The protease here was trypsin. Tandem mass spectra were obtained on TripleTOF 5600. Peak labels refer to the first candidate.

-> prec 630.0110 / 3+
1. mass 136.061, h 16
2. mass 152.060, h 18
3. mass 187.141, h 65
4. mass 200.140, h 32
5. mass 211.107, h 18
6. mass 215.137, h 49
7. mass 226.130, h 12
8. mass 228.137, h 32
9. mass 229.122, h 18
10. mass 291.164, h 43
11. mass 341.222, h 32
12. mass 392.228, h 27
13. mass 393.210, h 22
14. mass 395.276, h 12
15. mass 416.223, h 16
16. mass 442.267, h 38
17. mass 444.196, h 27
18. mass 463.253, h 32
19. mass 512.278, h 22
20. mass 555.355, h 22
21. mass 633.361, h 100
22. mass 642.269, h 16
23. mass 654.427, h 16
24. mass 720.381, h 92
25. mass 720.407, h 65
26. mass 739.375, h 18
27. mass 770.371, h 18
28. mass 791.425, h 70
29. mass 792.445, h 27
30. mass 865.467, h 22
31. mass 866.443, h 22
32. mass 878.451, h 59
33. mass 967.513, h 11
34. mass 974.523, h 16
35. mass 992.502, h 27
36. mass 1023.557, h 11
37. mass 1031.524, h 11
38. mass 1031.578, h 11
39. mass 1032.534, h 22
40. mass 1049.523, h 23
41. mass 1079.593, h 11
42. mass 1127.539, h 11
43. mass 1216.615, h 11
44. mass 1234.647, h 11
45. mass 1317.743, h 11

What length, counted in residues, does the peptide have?
Its length is 20 residues.

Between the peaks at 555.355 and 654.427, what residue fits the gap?
The peaks are 99.072 apart, matching valine (V) with residue mass 99.068.

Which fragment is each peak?
291.164 y3, 463.253 y5, 633.361 y7, 720.381 y8, 791.425 y9, 878.451 y10, 992.502 y11, 1049.523 y12, 215.137 b2, 442.267 b4, 555.355 b5, 654.427 b6, 1031.524 y12-H2O, 1216.615 y14-H2O, 1079.593 b11-H2O, 187.141 a2, 200.140 internal LN-CO, 228.137 internal LN

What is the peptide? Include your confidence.
TILNLVNAGNSASGLATSGK (99%)

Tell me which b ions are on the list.
b2, b4, b5 and b6.

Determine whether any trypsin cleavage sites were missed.
It has none.